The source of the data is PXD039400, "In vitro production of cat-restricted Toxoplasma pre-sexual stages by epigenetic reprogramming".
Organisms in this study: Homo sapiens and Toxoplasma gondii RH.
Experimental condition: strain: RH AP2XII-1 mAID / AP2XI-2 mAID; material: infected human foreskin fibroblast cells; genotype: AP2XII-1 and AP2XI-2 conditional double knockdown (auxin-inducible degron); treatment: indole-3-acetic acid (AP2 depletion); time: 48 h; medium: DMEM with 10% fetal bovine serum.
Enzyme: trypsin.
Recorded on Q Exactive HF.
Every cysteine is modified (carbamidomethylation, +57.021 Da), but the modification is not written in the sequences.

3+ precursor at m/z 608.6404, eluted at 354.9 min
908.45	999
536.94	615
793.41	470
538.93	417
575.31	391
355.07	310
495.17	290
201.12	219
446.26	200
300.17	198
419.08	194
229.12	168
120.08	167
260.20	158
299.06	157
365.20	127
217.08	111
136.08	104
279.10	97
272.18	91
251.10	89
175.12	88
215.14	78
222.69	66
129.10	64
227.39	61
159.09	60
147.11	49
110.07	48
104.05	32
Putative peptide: IWVWTVMDFAEGELK - 0.99
Calculated mass: 1822.8964 Da
Precursor error: +1.6 ppm
Share of listed intensity explained: 51%
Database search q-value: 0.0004
Fragment assignments: 104.05 (M immonium); 120.08 (F immonium); 129.10 (y1-H2O+); 147.11 (y1+); 159.09 (W immonium); 201.12 (int TV); 260.20 (y2+); 272.18 (a2+); 300.17 (b2+); 446.26 (y4+); 575.31 (y5+); 793.41 (y7+); 908.45 (y8+)